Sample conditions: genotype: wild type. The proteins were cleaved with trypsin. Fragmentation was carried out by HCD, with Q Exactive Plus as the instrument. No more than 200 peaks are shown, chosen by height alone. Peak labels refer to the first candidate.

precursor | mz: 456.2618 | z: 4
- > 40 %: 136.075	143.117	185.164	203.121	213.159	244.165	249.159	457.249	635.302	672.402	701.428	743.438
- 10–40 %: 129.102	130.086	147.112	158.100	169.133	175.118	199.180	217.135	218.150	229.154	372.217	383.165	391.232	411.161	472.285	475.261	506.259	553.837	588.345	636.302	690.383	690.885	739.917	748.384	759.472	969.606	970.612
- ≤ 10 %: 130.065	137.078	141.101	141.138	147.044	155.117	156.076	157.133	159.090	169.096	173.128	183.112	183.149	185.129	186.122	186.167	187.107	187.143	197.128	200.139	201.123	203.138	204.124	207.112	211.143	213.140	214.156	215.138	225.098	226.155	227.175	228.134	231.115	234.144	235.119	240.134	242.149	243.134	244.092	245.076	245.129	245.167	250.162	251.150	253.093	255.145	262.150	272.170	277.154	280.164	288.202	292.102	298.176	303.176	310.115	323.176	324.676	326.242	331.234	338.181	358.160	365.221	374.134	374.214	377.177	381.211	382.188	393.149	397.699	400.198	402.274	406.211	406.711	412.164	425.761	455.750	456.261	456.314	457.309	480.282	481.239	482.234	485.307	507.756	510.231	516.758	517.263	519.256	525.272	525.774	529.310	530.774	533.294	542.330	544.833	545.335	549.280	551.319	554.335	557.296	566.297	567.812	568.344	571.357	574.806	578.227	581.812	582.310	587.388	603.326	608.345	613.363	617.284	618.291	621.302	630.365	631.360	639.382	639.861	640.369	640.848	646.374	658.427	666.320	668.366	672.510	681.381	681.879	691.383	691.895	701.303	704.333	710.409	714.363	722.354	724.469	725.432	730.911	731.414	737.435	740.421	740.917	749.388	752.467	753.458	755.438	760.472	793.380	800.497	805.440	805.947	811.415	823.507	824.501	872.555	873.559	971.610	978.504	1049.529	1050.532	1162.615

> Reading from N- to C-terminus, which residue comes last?
It is lysine (K).

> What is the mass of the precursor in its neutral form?
With 1.00728 as the proton mass, (m/z − 1.00728) × 4 = 1821.018 Da.

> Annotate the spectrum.
129.102 (y1-H2O) | 130.086 (y1-NH3) | 147.112 (y1) | 185.164 (a2) | 186.167 (a2 isotope) | 200.139 (y2-H2O) | 201.123 (y2-NH3) | 213.159 (b2) | 218.150 (y2) | 310.115 (internal GDH) | 331.234 (y3) | 402.274 (y4) | 411.161 (internal TGDH) | 412.164 (internal TGDH isotope) | 456.261 (precursor 4+) | 485.307 (y9 2+) | 544.833 (y10-H2O 2+) | 545.335 (y10-H2O 2+ isotope) | 553.837 (y10 2+) | 554.335 (y10 2+ isotope) | 568.344 (internal PITAK[Carbamidomethyl]) | 587.388 (y5) | 639.382 (internal PITAK[Carbamidomethyl]A) | 639.861 (y12 2+) | 658.427 (y6) | 681.381 (y13-H2O 2+) | 681.879 (y13-H2O 2+ isotope) | 690.383 (y13 2+) | 690.885 (y13 2+ isotope) | 691.383 (y13 2+ 2nd isotope) | 730.911 (y14-H2O 2+) | 731.414 (y14-H2O 2+ isotope) | 739.917 (y14 2+) | 740.421 (y14 2+ isotope) | 740.917 (y14 2+ 2nd isotope) | 759.472 (y7) | 760.472 (y7 isotope) | 805.440 (y15 2+) | 805.947 (y15 2+ isotope) | 872.555 (y8) | 873.559 (y8 isotope) | 969.606 (y9) | 970.612 (y9 isotope) | 971.610 (y9 2nd isotope)

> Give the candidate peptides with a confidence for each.
1. VIMVTGDHPITAK[Carbamidomethyl]AIAK, 0.90